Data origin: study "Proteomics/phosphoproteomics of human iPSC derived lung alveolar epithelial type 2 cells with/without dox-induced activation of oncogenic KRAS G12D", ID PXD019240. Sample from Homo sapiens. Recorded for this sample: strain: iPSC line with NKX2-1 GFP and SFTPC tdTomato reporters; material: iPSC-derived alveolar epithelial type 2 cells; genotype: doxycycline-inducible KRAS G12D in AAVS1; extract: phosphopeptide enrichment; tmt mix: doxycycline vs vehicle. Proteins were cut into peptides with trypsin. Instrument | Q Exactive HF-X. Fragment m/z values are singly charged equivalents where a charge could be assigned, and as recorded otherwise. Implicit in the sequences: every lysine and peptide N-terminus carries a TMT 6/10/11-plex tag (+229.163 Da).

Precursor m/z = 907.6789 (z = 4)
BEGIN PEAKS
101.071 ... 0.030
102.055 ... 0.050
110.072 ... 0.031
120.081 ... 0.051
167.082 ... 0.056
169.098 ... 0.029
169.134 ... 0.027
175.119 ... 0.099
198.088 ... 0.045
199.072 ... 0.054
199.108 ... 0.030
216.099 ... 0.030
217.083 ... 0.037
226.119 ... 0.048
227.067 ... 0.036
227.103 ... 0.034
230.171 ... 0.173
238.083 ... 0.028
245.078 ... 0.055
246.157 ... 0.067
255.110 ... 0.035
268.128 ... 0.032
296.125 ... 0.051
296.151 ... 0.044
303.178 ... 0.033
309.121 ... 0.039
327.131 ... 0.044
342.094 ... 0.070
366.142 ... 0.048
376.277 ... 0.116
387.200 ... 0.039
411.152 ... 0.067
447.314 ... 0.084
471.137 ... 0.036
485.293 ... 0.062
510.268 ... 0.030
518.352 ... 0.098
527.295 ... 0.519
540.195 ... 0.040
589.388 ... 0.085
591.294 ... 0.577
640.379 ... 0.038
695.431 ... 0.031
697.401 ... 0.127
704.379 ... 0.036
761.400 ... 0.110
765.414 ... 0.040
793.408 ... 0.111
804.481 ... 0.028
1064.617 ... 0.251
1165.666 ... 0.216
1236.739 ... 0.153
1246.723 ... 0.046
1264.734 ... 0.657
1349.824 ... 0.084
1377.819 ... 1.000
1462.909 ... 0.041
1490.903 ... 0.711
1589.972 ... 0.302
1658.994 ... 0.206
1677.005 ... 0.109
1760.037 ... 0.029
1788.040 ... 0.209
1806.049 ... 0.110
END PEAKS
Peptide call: TFNKDTVIIVSEPS[Phospho]EDEES[Phospho]QGLPTM[Oxidation]AR, 95%
Molecular formula: C143[13C]8H247N35[15N]2O59P2S
Calculated monoisotopic mass: 3626.6870 Da
Error: -0.1 ppm
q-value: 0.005
Species: Homo sapiens
Order not fixed by the main ion series: T1-D5, P13-Q20, P23-M25
Fragment matches: immonium Q at 101.071; immonium E at 102.055; immonium F at 120.081; y1 at 175.119; int. DT-H2O at 199.072; int. PT at 199.108; int. DT at 217.083; int. ED-H2O at 227.067; int. EP at 227.103; tag ion at 230.171; int. ED at 245.078; y2 at 246.157; y5 2+ at 296.151; y5-CH4SO at 527.295; y5 at 591.294; y6-CH4SO at 640.379; y7-CH4SO at 697.401; y6 at 704.379; y7 at 761.400; b5 at 1064.617; b6 at 1165.666; a7 at 1236.739; b7-H2O at 1246.723; b7 at 1264.734; a8 at 1349.824; b8 at 1377.819; a9 at 1462.909; b9 at 1490.903; b10 at 1589.972; b11-H2O at 1658.994; b11 at 1677.005; b12-H2O at 1788.040; b12 at 1806.049